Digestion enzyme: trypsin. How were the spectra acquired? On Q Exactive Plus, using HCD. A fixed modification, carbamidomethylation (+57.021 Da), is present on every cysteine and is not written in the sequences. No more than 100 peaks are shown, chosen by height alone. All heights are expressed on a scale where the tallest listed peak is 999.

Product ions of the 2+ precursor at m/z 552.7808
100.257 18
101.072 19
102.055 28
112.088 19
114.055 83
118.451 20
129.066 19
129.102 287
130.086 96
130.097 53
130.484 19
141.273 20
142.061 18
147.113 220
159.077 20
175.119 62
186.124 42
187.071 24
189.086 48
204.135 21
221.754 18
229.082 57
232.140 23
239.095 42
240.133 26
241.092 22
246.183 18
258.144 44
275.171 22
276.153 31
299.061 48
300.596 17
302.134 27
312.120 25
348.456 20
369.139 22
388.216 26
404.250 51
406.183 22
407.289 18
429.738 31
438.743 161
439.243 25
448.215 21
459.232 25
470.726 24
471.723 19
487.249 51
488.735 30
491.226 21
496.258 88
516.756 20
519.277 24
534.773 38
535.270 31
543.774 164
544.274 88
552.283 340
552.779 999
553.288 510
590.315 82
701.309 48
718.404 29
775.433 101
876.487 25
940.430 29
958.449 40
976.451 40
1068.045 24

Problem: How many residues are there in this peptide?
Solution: It contains 10 residues.

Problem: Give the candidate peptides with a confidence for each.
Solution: [Acetyl]-ADTGKADKEK
Match confidence: 0.99

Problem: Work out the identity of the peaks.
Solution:
- immonium E, 102.055
- b1, 114.055
- y1-H2O, 129.102
- y1-NH3, 130.086
- y1, 147.113
- TG internal, 159.077
- GK internal, 186.124
- AD internal, 187.071
- b2, 229.082
- y2-H2O, 258.144
- y2, 276.153
- a3, 302.134
- b3-H2O, 312.120
- b4-H2O, 369.139
- y7^2, 388.216
- y3, 404.250
- y8-H2O^2, 429.738
- y8^2, 438.743
- y8^2 isotope, 439.243
- b9-H2O^2, 470.726
- y9-H2O^2, 487.249
- y9^2, 496.258
- y4, 519.277
- precursor-H2O^2, 543.774
- precursor-H2O^2 isotope, 544.274
- precursor^2, 552.779
- y5, 590.315
- b7, 701.309
- y6, 718.404
- y7, 775.433
- y8, 876.487
- b9-H2O, 940.430
- b9, 958.449

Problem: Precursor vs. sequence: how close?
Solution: +1.1 ppm, based on a calculated m/z of 552.7802.

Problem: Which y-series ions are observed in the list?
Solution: y1, y2, y3, y4, y5, y6, y7, y8 and y9.